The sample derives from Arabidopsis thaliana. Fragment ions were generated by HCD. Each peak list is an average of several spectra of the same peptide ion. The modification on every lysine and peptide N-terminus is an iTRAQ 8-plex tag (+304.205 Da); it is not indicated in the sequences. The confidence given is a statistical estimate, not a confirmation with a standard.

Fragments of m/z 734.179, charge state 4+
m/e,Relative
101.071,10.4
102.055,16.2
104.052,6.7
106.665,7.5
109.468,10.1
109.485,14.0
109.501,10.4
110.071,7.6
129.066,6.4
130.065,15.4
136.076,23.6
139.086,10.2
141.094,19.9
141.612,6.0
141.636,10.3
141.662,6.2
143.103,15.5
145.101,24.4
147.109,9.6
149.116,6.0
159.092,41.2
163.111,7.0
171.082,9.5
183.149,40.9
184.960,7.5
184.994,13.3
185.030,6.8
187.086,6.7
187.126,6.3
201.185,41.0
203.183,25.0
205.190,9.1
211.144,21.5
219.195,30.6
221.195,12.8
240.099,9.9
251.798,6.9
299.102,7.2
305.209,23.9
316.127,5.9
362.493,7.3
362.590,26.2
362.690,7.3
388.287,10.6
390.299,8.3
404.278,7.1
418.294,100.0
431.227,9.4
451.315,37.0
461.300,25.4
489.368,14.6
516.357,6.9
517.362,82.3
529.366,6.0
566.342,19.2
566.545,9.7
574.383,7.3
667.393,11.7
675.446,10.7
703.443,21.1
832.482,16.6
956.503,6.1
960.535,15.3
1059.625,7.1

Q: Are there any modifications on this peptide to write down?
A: None to report.

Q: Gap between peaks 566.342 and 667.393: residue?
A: Spacing 101.051 -> threonine (T), residue mass 101.048.

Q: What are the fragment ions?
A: 451.32 (y1) | 566.34 (y2) | 667.39 (y3) | 956.50 (y6) | 418.29 (b1) | 517.36 (b2) | 703.44 (b3) | 832.48 (b4) | 960.54 (b5) | 1059.63 (b6) | 390.30 (a1) | 489.37 (a2) | 675.45 (a3) | 183.15 (int(PL-28)) | 211.14 (int(PL)) | 316.13 (int(WE)) | 431.23 (int(PLYG)) | 101.07 (Imm-Q) | 102.06 (Imm-E) | 104.05 (Imm-M) | 136.08 (Imm-Y) | 159.09 (Imm-W) | 305.21 (cleaved tag)

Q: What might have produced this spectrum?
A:
  LVWEQVLKPLYGMTTDK: 99%

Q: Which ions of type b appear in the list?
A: b1, b2, b3, b4, b5 and b6.

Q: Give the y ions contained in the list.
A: y1, y2, y3 and y6.

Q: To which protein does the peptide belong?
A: Glutathione S-transferase F6 (GSTF6, P42760), residues 114 to 130 (shared; other genes: 1).

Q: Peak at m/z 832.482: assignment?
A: What appears at m/z 832.482 is b4, namely the first 4 residues (LVWE), charge 1+.